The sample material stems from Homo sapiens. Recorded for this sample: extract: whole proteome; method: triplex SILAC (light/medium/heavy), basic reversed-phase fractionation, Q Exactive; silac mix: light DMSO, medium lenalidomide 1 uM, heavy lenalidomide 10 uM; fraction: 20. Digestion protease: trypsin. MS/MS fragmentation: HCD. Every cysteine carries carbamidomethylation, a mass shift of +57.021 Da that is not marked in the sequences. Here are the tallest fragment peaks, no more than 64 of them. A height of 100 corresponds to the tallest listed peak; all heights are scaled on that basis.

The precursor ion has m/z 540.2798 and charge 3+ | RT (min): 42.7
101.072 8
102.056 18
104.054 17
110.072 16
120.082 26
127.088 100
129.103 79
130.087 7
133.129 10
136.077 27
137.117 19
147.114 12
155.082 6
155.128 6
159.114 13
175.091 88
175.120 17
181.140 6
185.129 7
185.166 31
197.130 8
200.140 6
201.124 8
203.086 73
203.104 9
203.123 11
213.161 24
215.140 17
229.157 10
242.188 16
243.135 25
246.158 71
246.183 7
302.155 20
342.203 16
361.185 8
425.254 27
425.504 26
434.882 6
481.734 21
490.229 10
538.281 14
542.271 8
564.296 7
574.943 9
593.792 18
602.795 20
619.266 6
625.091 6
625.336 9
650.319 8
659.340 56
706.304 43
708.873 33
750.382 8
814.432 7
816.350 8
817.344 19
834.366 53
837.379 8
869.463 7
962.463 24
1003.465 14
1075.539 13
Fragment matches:
mz,ion
175.120,y1 +R
246.158,y2 +A
361.185,y3 +D
490.229,y4 +E
619.266,y5 +E
706.304,y6 +S
834.366,y7 +Q
962.463,y8 +K
481.734,y8²⁺
1075.539,y9 +L
538.281,y9²⁺
602.795,y10²⁺ +E
659.340,y11²⁺ +L
708.873,y12²⁺ +V
203.086,b2 +AM
302.155,b3 +V
816.350,y7-H2O
817.344,y7-NH3
593.792,y10-H2O²⁺
175.091,a2
185.166,int VL-CO
213.161,int VL
215.140,int LE-CO
242.188,int LK
243.135,int LE
342.203,int VLE
101.072,imm Q
102.056,imm E
104.054,imm M
Suggested sequence: AMVLELKQSEEDAR
Assignment confidence: 0.99
Molecular formula: C67H115N19O25S
Precursor mass error: +8.9 ppm
Protein: NEDD8 ultimate buster 1 (NUB1, Q9Y5A7)
Species: Homo sapiens
Stretches of unproven order: A1-M2